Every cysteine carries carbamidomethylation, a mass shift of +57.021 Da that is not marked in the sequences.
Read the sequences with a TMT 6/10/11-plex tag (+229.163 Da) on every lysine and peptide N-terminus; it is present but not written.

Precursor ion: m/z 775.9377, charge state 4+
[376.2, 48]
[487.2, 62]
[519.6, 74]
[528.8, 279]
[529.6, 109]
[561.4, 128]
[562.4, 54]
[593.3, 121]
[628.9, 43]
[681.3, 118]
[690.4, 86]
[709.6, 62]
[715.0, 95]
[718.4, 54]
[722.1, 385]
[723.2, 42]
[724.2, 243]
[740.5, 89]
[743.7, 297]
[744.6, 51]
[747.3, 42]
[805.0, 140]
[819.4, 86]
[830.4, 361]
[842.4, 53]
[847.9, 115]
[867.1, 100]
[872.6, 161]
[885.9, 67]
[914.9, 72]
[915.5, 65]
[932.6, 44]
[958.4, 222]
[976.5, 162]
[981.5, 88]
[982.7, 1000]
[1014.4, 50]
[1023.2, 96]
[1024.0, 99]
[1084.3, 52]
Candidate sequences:
1. EGAPKDEAADIQKQIEEGGAK (0.99)
Chemical formula: C123[13C]16H230N30[15N]4O44
Calculated monoisotopic mass: 3099.7223 Da
Intensity explained: 42%
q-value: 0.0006
Protein: 50S ribosomal protein L12, chloroplastic (PCAL00307_LOCUS5842, A0A7S3ZQF9)
Location: 133-153
Observed mass: 3099.722 Da
Fragment ions: 376.2 -> y1, 487.2 -> b3, 528.8 -> b6²⁺, 561.4 -> y4, 562.4 -> y4 isotope, 593.3 -> b7²⁺, 628.9 -> b8²⁺, 681.3 -> b13³⁺, 690.4 -> y5, 709.6 -> y9²⁺, 722.1 -> b10²⁺, 819.4 -> y6, 830.4 -> y11²⁺, 842.4 -> b12²⁺, 915.5 -> y7-NH3, 932.6 -> y7, 958.4 -> y14²⁺, 1023.2 -> y15²⁺

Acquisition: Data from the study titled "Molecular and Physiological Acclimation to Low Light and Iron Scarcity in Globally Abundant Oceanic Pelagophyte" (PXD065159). The origin of the sample is Pelagomonas calceolata. Cell pellets lysed, proteins reduced, alkylated, trypsin digested, C18 desalted, TMT10plex labelled with pooled reference channels, five sets fractionated by high-pH C18 and analysed on an LTQ Orbitrap Velos. Conditions of this sample: strain: CCMP1756; material: cells; medium: Aquil synthetic seawater; mixed conditions: iron replete, deplete and resupply at high and low light, day and night, plus pooled reference; fraction: 4. The sample was digested using trypsin. Instrument = LTQ Orbitrap Velos; fragmentation = CID. Fragments were measured at unit resolution, so match them within 0.5 m/z.